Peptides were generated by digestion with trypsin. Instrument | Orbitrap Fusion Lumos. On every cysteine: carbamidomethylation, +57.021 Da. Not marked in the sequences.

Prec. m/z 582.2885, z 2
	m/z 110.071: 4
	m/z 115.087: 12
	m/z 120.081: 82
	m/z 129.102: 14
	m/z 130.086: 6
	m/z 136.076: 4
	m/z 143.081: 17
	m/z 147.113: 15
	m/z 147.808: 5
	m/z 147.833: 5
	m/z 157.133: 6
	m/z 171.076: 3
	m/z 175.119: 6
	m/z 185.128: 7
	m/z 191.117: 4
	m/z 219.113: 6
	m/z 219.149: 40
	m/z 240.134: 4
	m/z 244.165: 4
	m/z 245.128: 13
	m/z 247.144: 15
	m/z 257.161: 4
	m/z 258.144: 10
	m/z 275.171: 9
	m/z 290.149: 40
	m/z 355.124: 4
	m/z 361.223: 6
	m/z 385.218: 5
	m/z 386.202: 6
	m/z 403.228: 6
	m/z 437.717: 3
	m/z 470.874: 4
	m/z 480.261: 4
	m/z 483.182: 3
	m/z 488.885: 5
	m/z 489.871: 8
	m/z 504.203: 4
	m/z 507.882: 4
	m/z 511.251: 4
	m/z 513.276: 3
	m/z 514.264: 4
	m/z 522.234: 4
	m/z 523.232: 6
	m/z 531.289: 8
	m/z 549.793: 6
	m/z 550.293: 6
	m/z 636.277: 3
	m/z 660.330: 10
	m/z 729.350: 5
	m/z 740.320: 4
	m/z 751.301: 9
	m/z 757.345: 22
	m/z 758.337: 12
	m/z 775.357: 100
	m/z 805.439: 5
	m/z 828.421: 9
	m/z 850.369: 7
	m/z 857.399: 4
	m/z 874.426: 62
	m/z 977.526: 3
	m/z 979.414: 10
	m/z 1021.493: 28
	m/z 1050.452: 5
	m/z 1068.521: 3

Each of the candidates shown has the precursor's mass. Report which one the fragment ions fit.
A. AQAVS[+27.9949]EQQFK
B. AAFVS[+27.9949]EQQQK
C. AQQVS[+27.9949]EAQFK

B, peptide AAFVS[+27.9949]EQQQK. Looking at matched b and y ions, we get 2 for A, 12 for B and 1 for C.

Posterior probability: 90%
Interpreted peaks: 115.087: a2; 120.081: imm(F); 129.102: y1-H2O; 130.086: y1-NH3; 143.081: b2; 147.113: y1; 191.117: internal-AF-CO; 219.113: internal-AF; 219.149: internal-FV-CO; 247.144: internal-FV; 257.161: y2-H2O; 258.144: y2-NH3; 275.171: y2; 290.149: b3; 385.218: y3-H2O; 386.202: y3-NH3; 403.228: y3; 437.717: y7^2+; 511.251: y8^2+; 513.276: y4-H2O; 514.264: y4-NH3; 531.289: y4; 660.330: y5; 757.345: y6-H2O; 758.337: y6-NH3; 775.357: y6; 857.399: y7-NH3; 874.426: y7; 1021.493: y8